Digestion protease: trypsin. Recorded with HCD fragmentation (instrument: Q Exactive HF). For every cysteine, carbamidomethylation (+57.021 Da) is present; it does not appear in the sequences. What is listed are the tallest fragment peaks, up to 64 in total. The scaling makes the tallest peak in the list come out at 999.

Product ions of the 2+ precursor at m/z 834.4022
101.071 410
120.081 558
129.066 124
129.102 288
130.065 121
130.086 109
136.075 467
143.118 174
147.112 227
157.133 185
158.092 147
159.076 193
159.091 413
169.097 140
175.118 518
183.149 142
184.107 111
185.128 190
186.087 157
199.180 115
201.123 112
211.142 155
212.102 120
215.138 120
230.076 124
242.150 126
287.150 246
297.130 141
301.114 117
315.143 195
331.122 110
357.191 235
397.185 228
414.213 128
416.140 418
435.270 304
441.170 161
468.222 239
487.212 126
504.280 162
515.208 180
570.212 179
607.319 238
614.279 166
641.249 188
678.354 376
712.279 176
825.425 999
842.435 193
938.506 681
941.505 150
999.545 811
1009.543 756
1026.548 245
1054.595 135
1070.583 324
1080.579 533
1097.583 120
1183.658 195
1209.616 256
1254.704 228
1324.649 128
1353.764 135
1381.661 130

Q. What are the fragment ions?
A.
y1 +R	175.118
y3 +LF	435.270
y5 +GD	607.319
y6 +A	678.354
y7 +F	825.425
y8 +I	938.506
y9 +A	1009.543
y10 +A	1080.579
y11 +E	1209.616
y12 +D	1324.649
y13 +G	1381.661
b2 +AG	129.066
y1-17	158.092
b3-18	212.102
b6-18	441.170
b7-18	570.212
b8-18	641.249
a2	101.071
internal AI-28	157.133
internal GT	159.076
internal AI	185.128
internal GGD	230.076
internal TGGD	331.122
immonium F	120.081

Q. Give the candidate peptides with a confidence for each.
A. AGTGGDEAAIFAGDLFR, 99%

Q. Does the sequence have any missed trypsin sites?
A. No, none.